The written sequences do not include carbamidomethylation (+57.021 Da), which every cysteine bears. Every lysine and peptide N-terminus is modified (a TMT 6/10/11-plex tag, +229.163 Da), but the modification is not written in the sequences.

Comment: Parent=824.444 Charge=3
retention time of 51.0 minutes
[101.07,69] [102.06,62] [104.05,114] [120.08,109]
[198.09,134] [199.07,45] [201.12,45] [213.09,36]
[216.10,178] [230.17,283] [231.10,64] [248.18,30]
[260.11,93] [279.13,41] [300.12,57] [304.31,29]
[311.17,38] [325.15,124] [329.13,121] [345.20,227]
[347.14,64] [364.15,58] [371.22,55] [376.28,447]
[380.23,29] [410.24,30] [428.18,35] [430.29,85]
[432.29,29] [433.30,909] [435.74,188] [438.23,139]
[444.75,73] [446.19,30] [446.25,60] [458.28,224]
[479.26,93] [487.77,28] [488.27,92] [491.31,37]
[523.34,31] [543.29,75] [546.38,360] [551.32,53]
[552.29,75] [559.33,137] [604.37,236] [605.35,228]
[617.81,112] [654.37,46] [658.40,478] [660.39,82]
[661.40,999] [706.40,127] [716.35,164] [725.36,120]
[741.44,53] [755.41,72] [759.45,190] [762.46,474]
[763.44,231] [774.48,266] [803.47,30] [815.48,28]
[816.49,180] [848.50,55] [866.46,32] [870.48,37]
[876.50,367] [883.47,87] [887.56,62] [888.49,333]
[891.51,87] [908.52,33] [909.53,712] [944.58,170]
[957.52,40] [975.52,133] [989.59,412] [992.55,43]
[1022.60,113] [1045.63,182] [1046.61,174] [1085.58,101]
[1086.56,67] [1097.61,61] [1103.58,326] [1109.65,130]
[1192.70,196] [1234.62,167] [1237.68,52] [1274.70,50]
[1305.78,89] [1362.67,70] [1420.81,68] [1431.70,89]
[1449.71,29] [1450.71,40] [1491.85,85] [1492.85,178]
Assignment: SELVTESQMQSIFTDIGK
Reliability: 0.99
Molecular formula: C102[13C]8H181N23[15N]2O36S
Calculated monoisotopic mass: 2470.3031 Da
Intensity explained: 48%
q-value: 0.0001
Protein: Nucleoporin 160 (Nup160, D3ZBL6)
Location: 141-158
Taxon: Rattus norvegicus
Precursor neutral mass: 2470.310 Da
Order not fixed by the main ion series: S1-L3, T14-D15
Marked peaks:
101.07	Imm-Q
102.06	Imm-E
104.05	Imm-M
120.08	Imm-F
198.09	internal-SQ-H2O
201.12	internal-VT
216.10	internal-SQ
230.17	cleaved tag
260.11	internal-QM
329.13	internal-SQM-H2O
347.14	internal-SQM
364.15	internal-FTD
376.28	y1
433.30	y2
446.19	internal-TESQ
546.38	y3
559.33	b3
658.40	b4
741.44	b5-H2O
759.45	b5
762.46	y5
870.48	b6-H2O
888.49	b6
891.51	y6-H2O
909.53	y6
957.52	b7-H2O
975.52	b7
1022.60	y7
1085.58	b8-H2O
1103.58	b8
1109.65	y8
1234.62	b9
1362.67	b10
1431.70	b11-H2O
1449.71	b11
1450.71	b11 iso1

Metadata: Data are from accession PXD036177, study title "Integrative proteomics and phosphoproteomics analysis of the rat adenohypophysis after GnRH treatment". Taxon: Rattus norvegicus. Conditions of this sample: material: adenohypophysis; multiplexed conditions: negative control and GnRH (gonadorelin) treated. Protease: trypsin. The mass spectrometer used was Q Exactive HF, with HCD as the fragmentation method.